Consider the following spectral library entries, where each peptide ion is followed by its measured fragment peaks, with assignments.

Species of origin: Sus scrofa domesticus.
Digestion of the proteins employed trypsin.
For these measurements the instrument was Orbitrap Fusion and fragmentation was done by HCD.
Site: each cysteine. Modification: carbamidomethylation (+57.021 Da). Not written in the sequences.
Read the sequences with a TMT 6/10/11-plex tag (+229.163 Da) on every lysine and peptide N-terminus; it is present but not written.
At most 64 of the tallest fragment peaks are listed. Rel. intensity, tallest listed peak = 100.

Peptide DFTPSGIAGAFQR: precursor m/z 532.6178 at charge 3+
101.071; 3 = Q immonium
116.071; 3
120.081; 25 = F immonium
143.118; 11
155.081; 3
157.097; 3 = int PS-CO
158.092; 5 = y1-NH3
165.102; 4
167.081; 11 = int PS-H2O
173.496; 4
175.119; 23 = y1
185.092; 3 = int PS
191.118; 3
200.103; 5 = int AGA
224.103; 12 = int PSG-H2O
230.170; 8 = whole tag
242.113; 4 = int PSG
268.140; 6
269.124; 6
273.212; 3
274.158; 3
276.134; 12 = int FQ
283.163; 2
286.151; 14 = y2-NH3
288.155; 3
303.178; 8 = y2
319.176; 4
322.684; 2
327.203; 4
345.197; 29 = b1
347.172; 3 = int AFQ
376.276; 3
380.197; 5
394.711; 5
408.708; 3
416.193; 7
433.219; 8 = y3-NH3
450.246; 15 = y3
464.271; 13 = a2
492.266; 41 = b2
521.284; 14 = y4
549.287; 15
561.278; 4 = y5-NH3
565.318; 18 = a3
575.303; 18 = b3-H2O
578.305; 76 = y5
592.310; 3
593.313; 100 = b3
632.316; 4 = y6-NH3
649.341; 81 = y6
749.403; 6 = a5
759.387; 4 = b5-H2O
762.423; 5 = y7
777.398; 19 = b5
788.414; 3
790.396; 3
806.424; 11 = a6
816.409; 16 = b6-H2O
819.447; 11 = y8
833.419; 2
834.419; 81 = b6
906.478; 9 = y9
919.508; 3 = a7
947.503; 4 = b7
Chance of being right: 99%

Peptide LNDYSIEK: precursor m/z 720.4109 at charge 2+
102.055; 4 = E immonium
110.071; 9
120.081; 7
123.373; 2
136.075; 7 = Y immonium
155.125; 3
158.092; 3
167.081; 2
167.092; 3
173.149; 6
173.486; 10
173.496; 50
175.119; 20
175.156; 4
180.779; 2
186.152; 4
188.160; 6
192.743; 3
229.167; 4
230.170; 100 = whole tag
244.236; 3
248.180; 25
282.473; 3
301.206; 5
301.244; 4
315.259; 10 = a1
329.240; 5
343.254; 14 = b1
359.213; 7
376.275; 31 = y1
420.180; 3
457.297; 7 = b2
500.285; 5
505.319; 11 = y2
572.324; 33 = b3
582.343; 5
591.447; 4
596.108; 4
596.358; 3
616.349; 3
618.401; 4 = y3
639.361; 6
647.367; 3
659.869; 3
660.360; 6
705.435; 11 = y4
711.904; 4
714.395; 4
735.389; 4 = b4
765.960; 3
804.406; 5 = b5-H2O
807.422; 4
822.418; 12 = b5
844.815; 3
868.497; 18 = y5
871.449; 5
935.495; 7 = b6
953.687; 3
983.519; 5 = y6
1064.548; 8 = b7
1097.567; 8 = y7
1211.665; 5
1281.689; 4
1282.683; 14
Chance of being right: 99%

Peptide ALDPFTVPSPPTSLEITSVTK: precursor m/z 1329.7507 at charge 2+
120.080; 2 = F immonium
124.826; 1
138.054; 4
142.892; 1
155.868; 1
173.494; 25
175.118; 2
181.854; 1
206.943; 2
220.410; 1
228.585; 1
230.169; 18 = whole tag
272.455; 2
273.212; 5 = a1
287.255; 1
296.162; 2 = int PPT
301.206; 16 = b1
318.256; 2
328.164; 2 = int PFT-H2O
344.953; 2
346.176; 2 = int PFT
364.548; 1
376.275; 11 = y1
383.194; 2 = int SPPT
386.296; 5 = a2
396.865; 2
414.291; 11 = b2
457.330; 2
477.322; 12 = y2
478.273; 2
528.313; 3
529.269; 2
529.317; 100 = b3
529.364; 3
565.832; 2
605.652; 2
625.316; 4 = int PPTSLE
626.369; 3 = b4
663.421; 8 = y4
727.413; 2
738.401; 3
745.442; 4 = a5
751.435; 7 = y12++
751.938; 10 = y12++ iso1
764.468; 11 = y5
773.438; 9 = b5
809.399; 3
830.462; 5
846.490; 5 = a6
856.473; 17 = b6-H2O
874.484; 24 = b6
877.552; 6 = y6
911.803; 2
929.525; 3
945.557; 7 = a7
955.544; 7 = b7-H2O
972.146; 2
973.552; 16 = b7
1006.590; 4 = y7
1157.639; 4 = b9
1171.383; 2
1501.852; 4 = y12
1668.943; 2
1686.950; 2
Chance of being right: 99%

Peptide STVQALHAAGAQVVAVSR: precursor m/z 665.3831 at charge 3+
101.071; 5 = Q immonium
110.071; 100 = H immonium
120.081; 9
133.043; 6
136.075; 8
149.547; 5
149.558; 10
149.568; 5
167.092; 9
175.118; 25 = y1
181.108; 5 = int HA-CO
186.152; 5
188.159; 5
209.103; 12 = int HA
230.170; 65 = whole tag
245.124; 5 = y2-NH3
248.180; 60
262.129; 5
323.192; 11
329.238; 4
351.731; 5
357.230; 5
358.710; 11
363.198; 5
365.238; 7
376.275; 28
416.768; 5
418.250; 9 = b2
432.258; 4 = y4
469.784; 6
473.329; 5
483.781; 28 = b7++
517.318; 22 = b3
519.300; 9 = b8++
531.324; 7 = y5
553.294; 6
554.818; 6 = b9++
583.328; 12 = b10++
592.350; 6
600.359; 7
618.848; 5 = b11++
630.392; 7 = y6
639.863; 6 = y13++
640.366; 6 = y13++ iso1
645.375; 41 = b4
652.362; 5
682.880; 7 = b12++
688.417; 9 = a5
696.408; 5
708.378; 4
716.413; 86 = b5
731.924; 5
732.423; 9
758.452; 8 = y7
773.942; 7
782.949; 4
801.502; 8 = a6
806.436; 5
815.477; 6
829.495; 75 = b6
886.508; 33 = y9
957.545; 51 = y10
1028.582; 44 = y11
1165.641; 12 = b10
Chance of being right: 99%